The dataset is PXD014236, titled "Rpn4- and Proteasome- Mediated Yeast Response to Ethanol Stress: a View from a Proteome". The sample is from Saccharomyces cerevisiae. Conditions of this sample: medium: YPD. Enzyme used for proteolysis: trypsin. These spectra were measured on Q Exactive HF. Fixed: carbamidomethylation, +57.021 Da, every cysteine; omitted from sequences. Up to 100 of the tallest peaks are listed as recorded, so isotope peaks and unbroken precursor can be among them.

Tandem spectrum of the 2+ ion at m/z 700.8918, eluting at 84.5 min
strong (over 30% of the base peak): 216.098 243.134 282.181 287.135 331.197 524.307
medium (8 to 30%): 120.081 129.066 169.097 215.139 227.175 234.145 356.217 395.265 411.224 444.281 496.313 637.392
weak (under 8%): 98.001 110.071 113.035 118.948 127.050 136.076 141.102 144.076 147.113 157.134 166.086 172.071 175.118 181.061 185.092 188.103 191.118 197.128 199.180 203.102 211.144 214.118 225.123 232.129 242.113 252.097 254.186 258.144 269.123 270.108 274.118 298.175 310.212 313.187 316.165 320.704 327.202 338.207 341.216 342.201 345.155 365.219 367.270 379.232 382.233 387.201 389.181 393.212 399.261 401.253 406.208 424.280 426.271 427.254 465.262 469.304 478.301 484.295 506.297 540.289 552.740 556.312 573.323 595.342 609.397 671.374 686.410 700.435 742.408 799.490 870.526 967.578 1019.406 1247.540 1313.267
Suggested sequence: TNAFPAILEIPSK
Confidence in the match: 0.99
PTMs: none | Formula: C65H105N15O19 | Error: -1.5 ppm | Backbone bonds with an ion: 11 of 12 | Protein match: V-type proton ATPase subunit F (VMA7, P39111) | Position in protein: 85-97 | Observed mass: 1399.769 Da | Cleavage: one end was not made by the enzyme | Order not fixed by the main ion series: T1-N2
Peak assignments:
m/z 120.081: Imm-F
m/z 141.102: internal PA-CO
m/z 147.113: y1
m/z 169.097: internal PA
m/z 185.092: internal PS
m/z 188.103: a2
m/z 199.180: internal IL-CO
m/z 211.144: internal IP
m/z 215.139: internal LE-CO
m/z 216.098: b2
m/z 225.123: internal LE-H2O
m/z 227.175: internal IL
m/z 234.145: y2
m/z 243.134: internal LE
m/z 269.123: b3-H2O
m/z 270.108: b3-NH3
m/z 282.181: internal PAI
m/z 287.135: b3
m/z 298.175: internal IPS
m/z 313.187: y3-H2O
m/z 316.165: internal AFP
m/z 331.197: y3
m/z 338.207: internal ILE-H2O
m/z 356.217: internal ILE
m/z 387.201: internal AFPA
m/z 395.265: internal PAIL
m/z 426.271: y4-H2O
m/z 427.254: y4-NH3
m/z 444.281: y4
m/z 469.304: internal ILEI
m/z 484.295: y9 2+
m/z 524.307: internal PAILE
m/z 573.323: y5
m/z 637.392: internal PAILEI
m/z 686.410: y6
m/z 799.490: y7
m/z 870.526: y8
m/z 967.578: y9